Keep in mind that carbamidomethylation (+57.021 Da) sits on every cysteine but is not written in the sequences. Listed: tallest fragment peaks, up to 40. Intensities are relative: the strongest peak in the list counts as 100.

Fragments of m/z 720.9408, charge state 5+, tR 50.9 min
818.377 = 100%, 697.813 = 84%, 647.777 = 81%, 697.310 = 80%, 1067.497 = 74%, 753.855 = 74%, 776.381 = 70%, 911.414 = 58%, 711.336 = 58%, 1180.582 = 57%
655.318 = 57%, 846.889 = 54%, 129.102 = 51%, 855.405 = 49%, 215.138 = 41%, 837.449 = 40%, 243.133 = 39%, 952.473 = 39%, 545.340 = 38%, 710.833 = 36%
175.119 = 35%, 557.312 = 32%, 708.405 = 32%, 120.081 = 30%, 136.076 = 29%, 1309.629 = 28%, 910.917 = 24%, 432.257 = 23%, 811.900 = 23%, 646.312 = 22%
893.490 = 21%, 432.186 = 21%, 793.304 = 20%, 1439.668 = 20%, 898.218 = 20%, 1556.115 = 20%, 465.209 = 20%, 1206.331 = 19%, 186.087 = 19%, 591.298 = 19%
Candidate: DKHM[Oxidation]TADAAAHEVIEGQASALEELDDEYLKER
Certainty: confident
Next best: nothing close
Modifications: oxidation on M4 | Monoisotopic mass: 3599.6686 Da | Intensity explained: 81% | Bonds covered: 18 of 31 | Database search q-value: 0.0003 | Species: Escherichia coli | Order taken from the database: D1-E12, L21-E22, K30-E31
Explained peaks: immonium Y at 136.076 | y1 at 175.119 | int. GQ at 186.087 | int. IE-CO at 215.138 | int. IE at 243.133 | b12^3+ at 432.186 | y3 at 432.257 | b13^3+ at 465.209 | y4 at 545.340 | y10-H2O^2+ at 646.312 | b12^2+ at 647.777 | y10^2+ at 655.318 | b13^2+ at 697.310 | b13^2+ 13C at 697.813 | y5 at 708.405 | y11-H2O^2+ at 710.833 | y11-H2O^2+ 13C at 711.336 | b14^2+ at 753.855 | y12^2+ at 776.381 | y13^2+ at 811.900 | b15^2+ at 818.377 | y6 at 837.449 | b16^2+ at 846.889 | y14^2+ at 855.405 | b17^2+ at 910.917 | y7 at 952.473 | y8 at 1067.497 | y9 at 1180.582 | y10 at 1309.629

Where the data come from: Taxon: Escherichia coli. E. coli K-12 lysate SEC-fractionated, crosslinked with DSS, pooled, reduced/alkylated, LysC/trypsin digested, SCX and hSAX fractionated; nano-RP C18 50 cm LC, Q Exactive HF (or Fusion Lumos), top10 stepped-HCD, precursors z=3-6. Experimental condition: material: Fanconi anaemia monoubiquitin ligase complex; extract: SCX fractionation; fraction: SCX 25 to 28. Protein cleavage by trypsin.